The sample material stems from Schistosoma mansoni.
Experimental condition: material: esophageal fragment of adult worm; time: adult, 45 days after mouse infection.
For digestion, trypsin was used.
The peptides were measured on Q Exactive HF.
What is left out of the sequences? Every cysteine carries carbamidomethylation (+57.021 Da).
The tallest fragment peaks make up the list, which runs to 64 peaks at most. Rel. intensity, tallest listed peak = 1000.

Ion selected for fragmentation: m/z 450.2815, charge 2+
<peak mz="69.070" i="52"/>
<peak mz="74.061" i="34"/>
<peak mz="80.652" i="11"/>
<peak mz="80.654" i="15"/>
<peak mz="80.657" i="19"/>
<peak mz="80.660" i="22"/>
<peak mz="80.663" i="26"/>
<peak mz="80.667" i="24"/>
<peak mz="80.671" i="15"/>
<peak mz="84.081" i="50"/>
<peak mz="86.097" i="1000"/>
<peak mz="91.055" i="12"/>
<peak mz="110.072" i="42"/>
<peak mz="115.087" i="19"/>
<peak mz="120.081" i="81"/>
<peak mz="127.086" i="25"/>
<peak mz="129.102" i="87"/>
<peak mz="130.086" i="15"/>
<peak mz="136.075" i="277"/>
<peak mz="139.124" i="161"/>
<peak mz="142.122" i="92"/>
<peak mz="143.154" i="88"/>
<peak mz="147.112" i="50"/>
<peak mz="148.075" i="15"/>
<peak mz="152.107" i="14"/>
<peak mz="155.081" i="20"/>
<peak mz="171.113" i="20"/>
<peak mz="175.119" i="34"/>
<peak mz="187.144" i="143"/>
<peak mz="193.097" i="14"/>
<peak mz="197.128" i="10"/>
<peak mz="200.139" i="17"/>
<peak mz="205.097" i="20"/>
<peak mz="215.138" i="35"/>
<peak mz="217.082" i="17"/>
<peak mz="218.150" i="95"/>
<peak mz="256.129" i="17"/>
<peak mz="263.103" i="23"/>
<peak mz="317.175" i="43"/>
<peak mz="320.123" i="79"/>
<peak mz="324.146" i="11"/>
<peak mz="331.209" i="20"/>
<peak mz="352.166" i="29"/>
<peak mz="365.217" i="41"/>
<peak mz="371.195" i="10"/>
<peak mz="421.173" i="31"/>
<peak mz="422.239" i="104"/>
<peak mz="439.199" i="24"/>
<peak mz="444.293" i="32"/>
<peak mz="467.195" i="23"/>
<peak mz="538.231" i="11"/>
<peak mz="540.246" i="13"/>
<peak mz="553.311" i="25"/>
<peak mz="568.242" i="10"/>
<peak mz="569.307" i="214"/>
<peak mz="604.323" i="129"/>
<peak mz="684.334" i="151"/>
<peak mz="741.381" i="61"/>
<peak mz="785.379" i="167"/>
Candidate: AAVDLVLAK
Confidence: very likely, 90%
Alternative assignments: none
Modifications: none | Molecular formula: C41H74N10O12 | Matched intensity: 34% | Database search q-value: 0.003 | Taxon: Schistosoma mansoni | Stretches of unproven order: A1-L7
Annotated peaks:
y1 +K	147.112
y2 +A	218.150
y1-H2O	129.102
y1-NH3	130.086
y2-H2O	200.139
a2	115.087
imm(K-NH3)	84.081
imm(L/I)	86.097
Likely interfering peptide: YGPTWHCIVGR (3+, m/z 449.22): y1 175.119, y3 331.209, y4 444.293, y5 604.323, y6 741.381